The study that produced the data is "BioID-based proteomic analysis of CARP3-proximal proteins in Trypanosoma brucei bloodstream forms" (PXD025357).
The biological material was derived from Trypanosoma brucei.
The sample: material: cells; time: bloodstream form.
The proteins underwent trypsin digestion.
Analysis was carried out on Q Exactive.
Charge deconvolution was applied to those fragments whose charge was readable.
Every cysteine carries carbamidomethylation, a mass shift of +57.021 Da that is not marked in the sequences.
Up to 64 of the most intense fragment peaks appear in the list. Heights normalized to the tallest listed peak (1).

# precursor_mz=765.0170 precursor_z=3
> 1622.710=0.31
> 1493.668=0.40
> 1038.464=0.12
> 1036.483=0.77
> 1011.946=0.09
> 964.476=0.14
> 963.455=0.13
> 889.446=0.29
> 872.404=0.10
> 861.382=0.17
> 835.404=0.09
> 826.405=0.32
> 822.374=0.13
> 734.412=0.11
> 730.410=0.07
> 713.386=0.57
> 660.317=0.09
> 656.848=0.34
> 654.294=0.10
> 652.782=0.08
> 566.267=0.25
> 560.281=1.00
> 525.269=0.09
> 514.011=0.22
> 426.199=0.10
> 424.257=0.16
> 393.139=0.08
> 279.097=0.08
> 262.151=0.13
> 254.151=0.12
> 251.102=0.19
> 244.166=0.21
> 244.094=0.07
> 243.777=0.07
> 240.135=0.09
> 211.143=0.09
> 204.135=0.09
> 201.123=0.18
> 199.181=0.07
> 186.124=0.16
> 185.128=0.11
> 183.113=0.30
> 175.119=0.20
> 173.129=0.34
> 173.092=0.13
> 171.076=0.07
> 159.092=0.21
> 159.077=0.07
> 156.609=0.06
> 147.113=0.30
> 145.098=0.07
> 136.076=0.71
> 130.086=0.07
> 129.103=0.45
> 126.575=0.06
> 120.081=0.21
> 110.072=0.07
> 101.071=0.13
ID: VTAGNEVEGEGADTHGPFSFSGK
ID confidence: 0.90
Other candidates: none close
PTMs: none
Elemental formula: C98H145N27O37
Calculated monoisotopic mass: 2292.0295 Da
Backbone bonds with an ion: 10 of 22
Precursor neutral mass: 2292.029 Da
Peak labels:
| m/z | ion |
|---|---|
| 110.07 | imm H |
| 120.08 | imm F |
| 129.10 | y1-H2O |
| 130.09 | y1-NH3 |
| 147.11 | y1 |
| 173.13 | a2 |
| 183.11 | b2-H2O |
| 186.12 | y2-H2O |
| 201.12 | b2 |
| 204.14 | y2 |
| 244.09 | int. GEG |
| 244.17 | a3 |
| 254.15 | b3-H2O |
| 426.20 | b5-NH3 |
| 525.27 | y5 |
| 654.29 | y13^2 |
| 826.41 | y8 |
| 861.38 | y17^2 |
| 963.46 | y9 |
| 1038.46 | y21-NH3^2 |
| 1493.67 | y15 |
| 1622.71 | y16 |